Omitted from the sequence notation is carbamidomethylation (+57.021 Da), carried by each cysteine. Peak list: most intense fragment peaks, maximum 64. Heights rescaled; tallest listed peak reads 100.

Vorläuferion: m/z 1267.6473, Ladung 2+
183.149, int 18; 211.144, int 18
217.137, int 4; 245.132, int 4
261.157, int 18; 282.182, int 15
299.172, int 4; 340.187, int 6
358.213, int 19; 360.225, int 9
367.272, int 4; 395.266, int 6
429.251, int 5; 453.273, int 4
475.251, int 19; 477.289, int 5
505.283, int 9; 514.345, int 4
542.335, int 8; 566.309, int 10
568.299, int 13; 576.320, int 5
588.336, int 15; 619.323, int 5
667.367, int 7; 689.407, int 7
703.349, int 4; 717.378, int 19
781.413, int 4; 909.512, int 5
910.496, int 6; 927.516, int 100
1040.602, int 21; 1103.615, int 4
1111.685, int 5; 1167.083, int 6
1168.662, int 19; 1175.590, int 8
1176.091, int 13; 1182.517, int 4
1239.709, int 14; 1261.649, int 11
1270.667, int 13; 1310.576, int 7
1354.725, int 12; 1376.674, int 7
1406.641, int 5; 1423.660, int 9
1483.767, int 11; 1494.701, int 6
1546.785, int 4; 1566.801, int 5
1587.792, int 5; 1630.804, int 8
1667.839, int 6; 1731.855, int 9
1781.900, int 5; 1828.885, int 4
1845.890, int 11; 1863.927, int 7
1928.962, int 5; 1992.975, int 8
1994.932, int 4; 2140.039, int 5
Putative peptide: IAPIFFNTM(ox)EDAGALPIELDVNK
Estimated confidence: 99%
Mods: oxidation on M9
Chemical formula: C115H180N26O36S
Precursor error: +1.0 ppm
Matched intensity: 83%
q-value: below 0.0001
Neutral mass: 2533.280 Da
Labelled peaks:
| m/z | ion |
|---|---|
| 183.15 | PI-CO internal |
| 211.14 | PI internal |
| 261.16 | y2 |
| 282.18 | b3 |
| 340.19 | PIE internal |
| 358.21 | PIF internal |
| 360.23 | y3 |
| 367.27 | a4 |
| 395.27 | b4 |
| 429.25 | APIF internal |
| 453.27 | LPIE internal |
| 475.25 | y4 |
| 505.28 | PIFF internal |
| 514.35 | a5 |
| 542.34 | b5 |
| 568.30 | PIELD internal |
| 576.32 | y11-NH3^2 |
| 588.34 | y5 |
| 619.32 | PIFFN internal |
| 667.37 | PIELDV internal |
| 689.41 | b6 |
| 717.38 | y6 |
| 909.51 | y8-H2O |
| 910.50 | y8-NH3 |
| 927.52 | y8 |
| 1040.60 | y9 |
| 1167.08 | y21-NH3^2 |
| 1168.66 | y11 |
| 1175.59 | y21^2 |
| 1176.09 | y21^2 isotope |
| 1239.71 | y12 |
| 1354.73 | y13 |
| 1406.64 | b13-NH3 |
| 1423.66 | b13 |
| 1483.77 | y14 |
| 1494.70 | b14 |
| 1566.80 | y15-CH4SO |
| 1630.80 | y15 |
| 1667.84 | y16-CH4SO |
| 1731.86 | y16 |
| 1781.90 | y17-CH4SO |
| 1828.89 | y17-NH3 |
| 1845.89 | y17 |
| 1928.96 | b18-H2O |
| 1992.98 | y18 |
| 2140.04 | y19 |

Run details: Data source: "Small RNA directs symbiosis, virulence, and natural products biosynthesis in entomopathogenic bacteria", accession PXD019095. Taxon: Photorhabdus laumondii. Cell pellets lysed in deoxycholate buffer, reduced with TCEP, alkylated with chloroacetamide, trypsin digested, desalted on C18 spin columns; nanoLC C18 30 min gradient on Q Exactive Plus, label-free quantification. The peptides result from digestion with trypsin.